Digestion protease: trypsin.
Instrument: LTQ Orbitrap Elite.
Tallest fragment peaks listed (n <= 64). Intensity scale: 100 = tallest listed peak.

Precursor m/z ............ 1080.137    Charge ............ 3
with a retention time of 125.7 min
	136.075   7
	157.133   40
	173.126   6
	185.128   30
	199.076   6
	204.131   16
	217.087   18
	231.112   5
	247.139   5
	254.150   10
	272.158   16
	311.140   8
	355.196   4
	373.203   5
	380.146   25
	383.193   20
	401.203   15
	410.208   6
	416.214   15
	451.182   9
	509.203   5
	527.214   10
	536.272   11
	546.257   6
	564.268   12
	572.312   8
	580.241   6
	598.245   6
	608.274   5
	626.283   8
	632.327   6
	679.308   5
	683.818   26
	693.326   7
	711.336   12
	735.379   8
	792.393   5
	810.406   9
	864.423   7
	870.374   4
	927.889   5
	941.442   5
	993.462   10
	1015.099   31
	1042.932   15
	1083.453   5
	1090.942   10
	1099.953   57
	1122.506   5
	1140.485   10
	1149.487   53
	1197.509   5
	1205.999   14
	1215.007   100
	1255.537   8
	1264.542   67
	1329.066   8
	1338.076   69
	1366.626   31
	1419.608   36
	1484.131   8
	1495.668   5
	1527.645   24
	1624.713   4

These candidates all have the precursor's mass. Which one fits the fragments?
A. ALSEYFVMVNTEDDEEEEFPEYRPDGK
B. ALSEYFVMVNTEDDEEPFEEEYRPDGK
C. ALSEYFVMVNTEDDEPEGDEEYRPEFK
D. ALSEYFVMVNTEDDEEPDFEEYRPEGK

Option B.

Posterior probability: 99%
Explained peaks: 136.075 (immonium Y) | 157.133 (a2) | 185.128 (b2) | 204.131 (y2) | 254.150 (b3-H2O) | 272.158 (b3) | 311.140 (int YF) | 380.146 (int SEY) | 383.193 (b4-H2O) | 401.203 (b4) | 410.208 (int YFV) | 416.214 (y4) | 527.214 (int SEYF) | 536.272 (a5) | 546.257 (b5-H2O) | 564.268 (b5) | 572.312 (y5) | 626.283 (y10-H2O²⁺) | 683.818 (y11²⁺) | 693.326 (b6-H2O) | 711.336 (b6) | 735.379 (y6) | 792.393 (b7-H2O) | 810.406 (b7) | 864.423 (y7) | 870.374 (y14²⁺) | 927.889 (y15²⁺) | 941.442 (b8) | 993.462 (y8) | 1042.932 (y17²⁺) | 1090.942 (y18-H2O²⁺) | 1099.953 (y18²⁺) | 1122.506 (y9) | 1140.485 (y19-H2O²⁺) | 1149.487 (y19²⁺) | 1205.999 (y20-H2O²⁺) | 1215.007 (y20²⁺) | 1255.537 (y21-H2O²⁺) | 1264.542 (y21²⁺) | 1329.066 (y22-H2O²⁺) | 1338.076 (y22²⁺) | 1366.626 (y11) | 1419.608 (y23²⁺) | 1484.131 (y24²⁺) | 1495.668 (y12) | 1527.645 (y25²⁺) | 1624.713 (y13)